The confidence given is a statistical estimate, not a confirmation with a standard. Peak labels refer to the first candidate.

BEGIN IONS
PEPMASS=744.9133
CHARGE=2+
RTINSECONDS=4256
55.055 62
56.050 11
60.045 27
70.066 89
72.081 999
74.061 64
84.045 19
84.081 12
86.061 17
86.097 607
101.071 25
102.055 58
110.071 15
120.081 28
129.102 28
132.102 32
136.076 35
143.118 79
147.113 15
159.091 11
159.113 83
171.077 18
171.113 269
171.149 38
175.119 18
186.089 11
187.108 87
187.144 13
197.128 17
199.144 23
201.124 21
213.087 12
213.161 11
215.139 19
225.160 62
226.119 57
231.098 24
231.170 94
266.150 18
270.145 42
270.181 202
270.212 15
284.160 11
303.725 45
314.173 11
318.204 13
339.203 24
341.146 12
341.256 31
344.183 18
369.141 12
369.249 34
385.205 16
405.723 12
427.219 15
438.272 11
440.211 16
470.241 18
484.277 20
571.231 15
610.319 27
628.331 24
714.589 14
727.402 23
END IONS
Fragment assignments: 132.102 y1 +L; 231.170 y2 +V; 318.204 y3 +S; 171.113 b2 +VA; 270.181 b3 +V; 369.249 b4 +V; 484.277 b5 +D; 628.331 b7 +GS; 727.402 b8 +V; 213.161 y2-H2O; 610.319 b7-H2O; 143.118 a2; 341.256 a4; 159.113 internal SV-CO; 171.149 internal VV-CO; 187.108 internal SV; 187.144 internal LT-CO; 197.128 internal LT-H2O; 199.144 internal VV; 201.124 internal VT; 213.087 internal TE-H2O; 215.139 internal LT; 231.098 internal TE; 314.173 internal VVD; 344.183 internal TEL; 60.045 immonium S; 72.081 immonium V; 74.061 immonium T; 84.045 immonium E-H2O; 86.097 immonium L/I; 102.055 immonium E
Top hit: VAVVDGSVTELTSVL
Confidence: 0.99
Modifications: none; Theoretical neutral mass: 1487.8083 Da; Precursor error: +2.5 ppm; Matched intensity: 79%; Cleavages seen: 9 of 14; Protein match: Glyceraldehyde-3-phosphate dehydrogenase (gapA1, A0A3F3H9C5); Position in protein: 238-252; Observed mass: 1487.812 Da; Termini: one end was not made by the enzyme; Order not shown by the fragments: V1-A2, G6-S7, T9-T12

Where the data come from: The biological material was derived from Fructobacillus tropaeoli. Enzymatic digestion was performed using trypsin. How were the spectra acquired? On Q Exactive HF, using HCD.